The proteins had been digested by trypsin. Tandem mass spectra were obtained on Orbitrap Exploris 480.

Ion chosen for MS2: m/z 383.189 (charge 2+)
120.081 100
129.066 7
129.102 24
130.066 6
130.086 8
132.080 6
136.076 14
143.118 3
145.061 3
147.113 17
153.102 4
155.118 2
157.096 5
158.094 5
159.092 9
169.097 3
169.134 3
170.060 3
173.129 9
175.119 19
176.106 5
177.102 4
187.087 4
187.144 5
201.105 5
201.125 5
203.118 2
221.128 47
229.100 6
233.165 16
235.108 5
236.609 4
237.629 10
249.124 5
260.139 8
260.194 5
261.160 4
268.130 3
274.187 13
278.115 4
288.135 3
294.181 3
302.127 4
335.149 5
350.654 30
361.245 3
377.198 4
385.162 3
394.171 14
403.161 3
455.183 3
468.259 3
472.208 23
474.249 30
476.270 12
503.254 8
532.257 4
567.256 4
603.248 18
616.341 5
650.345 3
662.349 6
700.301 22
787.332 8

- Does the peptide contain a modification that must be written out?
  No reportable modification.

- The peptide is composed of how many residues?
  The peptide is 7 residues long.

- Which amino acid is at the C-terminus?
  The residue is arginine (R).

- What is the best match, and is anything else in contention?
  SGFPAMR (95%)

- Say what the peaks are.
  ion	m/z
immonium F	120.081
b2	145.061
y1-NH3	158.094
y1	175.119
y4²⁺	237.629
y3	377.198
y4	474.249
Probable co-eluting peptide: TFLSPMHC(+57.02)R (3+), giving b2 249.124, y2 335.149, y3 472.208, y4 603.248, y5 700.301, y6 787.332